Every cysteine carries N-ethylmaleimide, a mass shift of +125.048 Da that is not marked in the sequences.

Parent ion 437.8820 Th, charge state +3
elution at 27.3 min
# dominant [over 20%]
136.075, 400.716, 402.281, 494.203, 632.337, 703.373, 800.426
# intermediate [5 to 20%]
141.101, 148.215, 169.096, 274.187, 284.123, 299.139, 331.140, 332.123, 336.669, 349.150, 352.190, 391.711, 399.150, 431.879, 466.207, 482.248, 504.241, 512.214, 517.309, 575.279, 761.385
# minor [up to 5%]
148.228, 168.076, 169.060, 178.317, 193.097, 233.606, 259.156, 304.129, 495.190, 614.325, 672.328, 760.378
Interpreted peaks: 402.281 y3, 517.309 y4, 259.156 y4++, 632.337 y5, 703.373 y6, 352.190 y6++, 800.426 y7, 400.716 y7++, 482.248 y8++, 349.150 b3, 512.214 b4, 614.325 y5-H2O, 391.711 y7-H2O++, 168.076 b2-H2O, 169.060 b2-NH3, 331.140 b3-H2O, 332.123 b3-NH3, 494.203 b4-H2O, 495.190 b4-NH3, 431.879 parent-H2O+++, 141.101 internal PA-CO, 169.096 internal PA, 284.123 internal PAD, 399.150 internal PADD, 136.075 Imm-Y
Leading candidate: QGYYPADDVRK (secure, 99%)
Chemical formula: C58H86N16O19
Theoretical neutral mass: 1310.6255 Da
Precursor mass error: -1.0 ppm
Matched intensity: 86%
Backbone bonds with an ion: 6 of 10
Measured neutral mass: 1310.624 Da
Specificity: one end was not made by the enzyme
Residues whose order the peaks leave open: Q1-Y3, V9-K11

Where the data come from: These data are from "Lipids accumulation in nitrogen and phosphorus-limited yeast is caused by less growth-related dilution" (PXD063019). Organisms in this study: Yarrowia lipolytica and Rhodotorula toruloides. Recorded for this sample: strain: IFO0880; material: cells; method: label-free data-dependent acquisition, Orbitrap Fusion Lumos. Cleavage enzyme: trypsin. Which fragmentation method? HCD.